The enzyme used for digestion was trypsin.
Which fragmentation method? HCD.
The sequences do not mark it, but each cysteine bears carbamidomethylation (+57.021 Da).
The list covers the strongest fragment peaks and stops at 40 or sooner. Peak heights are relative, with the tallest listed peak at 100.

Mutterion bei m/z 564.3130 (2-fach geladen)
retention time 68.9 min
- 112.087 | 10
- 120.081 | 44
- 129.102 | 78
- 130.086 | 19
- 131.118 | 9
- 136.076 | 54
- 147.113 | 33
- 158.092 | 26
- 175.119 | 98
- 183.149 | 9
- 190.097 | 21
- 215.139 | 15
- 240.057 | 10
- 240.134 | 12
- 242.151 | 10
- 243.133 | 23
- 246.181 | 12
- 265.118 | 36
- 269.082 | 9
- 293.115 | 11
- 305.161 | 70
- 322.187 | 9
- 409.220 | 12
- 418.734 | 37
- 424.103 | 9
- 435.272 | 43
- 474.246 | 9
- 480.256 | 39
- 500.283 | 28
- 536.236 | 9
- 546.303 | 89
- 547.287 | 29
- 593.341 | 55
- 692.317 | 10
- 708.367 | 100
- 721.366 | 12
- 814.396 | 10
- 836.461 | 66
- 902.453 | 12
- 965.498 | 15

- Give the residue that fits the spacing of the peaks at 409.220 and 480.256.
  The spacing comes out at 71.036. That corresponds to alanine (A), residue mass 71.037.

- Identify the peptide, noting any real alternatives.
  1. YKKDIAAYR (prob. 99%)

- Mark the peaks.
  y6 708.367 | y1 175.119 | y7 836.461 | y5 593.341 | imm Y 136.076 | y4 480.256 | y7++ 418.734 | y1-NH3 158.092 | y3 409.220 | imm R-NH3 112.087

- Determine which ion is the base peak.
  m/z 708.367 = y6; the last 6 residues (DIAAYR), charge 1+.

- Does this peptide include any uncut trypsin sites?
  The chain stayed uncut after K2 and K3, which makes 2.

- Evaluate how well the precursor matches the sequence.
  theoretical_mz=564.3140; error=-1.8 ppm.